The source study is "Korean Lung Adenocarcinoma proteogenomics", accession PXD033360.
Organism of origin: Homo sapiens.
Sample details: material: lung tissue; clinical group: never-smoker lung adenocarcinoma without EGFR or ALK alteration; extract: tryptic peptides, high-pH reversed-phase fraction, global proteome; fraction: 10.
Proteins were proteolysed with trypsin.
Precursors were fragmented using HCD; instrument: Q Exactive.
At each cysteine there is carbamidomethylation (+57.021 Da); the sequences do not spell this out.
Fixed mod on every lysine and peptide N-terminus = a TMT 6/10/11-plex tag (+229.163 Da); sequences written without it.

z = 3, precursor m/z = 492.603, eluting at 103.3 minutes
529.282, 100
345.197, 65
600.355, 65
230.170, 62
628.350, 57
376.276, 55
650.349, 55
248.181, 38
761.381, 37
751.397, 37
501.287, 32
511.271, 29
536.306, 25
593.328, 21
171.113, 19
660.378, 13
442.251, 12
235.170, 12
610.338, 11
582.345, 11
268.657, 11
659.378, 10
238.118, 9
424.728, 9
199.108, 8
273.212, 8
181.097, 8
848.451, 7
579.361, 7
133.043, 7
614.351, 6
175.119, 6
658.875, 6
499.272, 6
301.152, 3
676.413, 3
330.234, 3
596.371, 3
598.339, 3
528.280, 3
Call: DPSVPTGGCK
Estimated probability: 99%
PTMs: only the fixed ones; Formula: C57[13C]8H108N14[15N]2O20S; Calculated monoisotopic mass: 1474.7856 Da; Bonds covered: 9 of 9; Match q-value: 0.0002; Source protein: Aldehyde dehydrogenase family 16 member A1 (ALDH16A1, Q8IZ83); Position in protein: 459-468; Neutral mass: 1474.787 Da
Peak identities: imm(C(cam)) 133.04 | internal PT-CO 171.11 | internal PT-H2O 181.10 | internal PT 199.11 | whole tag 230.17 | y2++ 268.66 | b1+ 345.20 | y1+ 376.28 | y6++ 424.73 | b2+ 442.25 | a3+ 501.29 | b3-H2O+ 511.27 | b3+ 529.28 | y2+ 536.31 | y3+ 593.33 | a4+ 600.36 | b4-H2O+ 610.34 | b4+ 628.35 | y4+ 650.35 | y5+ 751.40 | y6+ 848.45